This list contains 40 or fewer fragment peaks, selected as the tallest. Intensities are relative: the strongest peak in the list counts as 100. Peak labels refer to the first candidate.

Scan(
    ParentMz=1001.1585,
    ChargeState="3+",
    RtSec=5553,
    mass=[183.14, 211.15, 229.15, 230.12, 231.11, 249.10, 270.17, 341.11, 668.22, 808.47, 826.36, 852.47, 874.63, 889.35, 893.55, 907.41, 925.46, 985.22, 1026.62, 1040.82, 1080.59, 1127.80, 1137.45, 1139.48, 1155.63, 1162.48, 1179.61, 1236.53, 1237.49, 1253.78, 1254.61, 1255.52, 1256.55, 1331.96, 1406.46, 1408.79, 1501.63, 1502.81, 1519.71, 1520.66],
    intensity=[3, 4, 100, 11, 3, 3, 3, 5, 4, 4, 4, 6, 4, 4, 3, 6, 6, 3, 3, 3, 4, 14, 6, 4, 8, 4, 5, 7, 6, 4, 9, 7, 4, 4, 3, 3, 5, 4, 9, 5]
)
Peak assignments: 229.15 [y2], 1080.59 [y10], 874.63 [y17^2], 249.10 [b2], 826.36 [b7], 925.46 [b8], 1026.62 [b9], 1155.63 [b10], 1254.61 [b11], 1408.79 [b13], 211.15 [y2-H2O], 907.41 [b8-H2O], 1137.45 [b10-H2O], 1236.53 [b11-H2O], 1237.49 [b11-H2O iso1], 1255.52 [b11 iso1]
Rank 1: TFTVTEM[Oxidation]VTEVPGDAPTEPEKPEASIPL
Probability correct: 0.90
Mods: oxidation on M7
Theoretical neutral mass: 3000.4526 Da
Precursor error: +0.4 ppm
Explained intensity: 60%
Bond coverage: 9 of 27
Protein's organism: Streptococcus sp.
Observed mass: 3000.454 Da
Specificity: one end was not made by the enzyme

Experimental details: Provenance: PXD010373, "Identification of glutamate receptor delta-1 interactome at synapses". Material from Mus musculus was analysed. The sample: strain: Swiss; material: brain synaptic membrane fraction; time: postnatal day 15; extract: immunoprecipitation, on-bead tryptic digest. The proteins had been digested by trypsin. Instrument used: Orbitrap Fusion Lumos. Fragmentation used: HCD. Expect fragment mass errors of up to 0.5 m/z.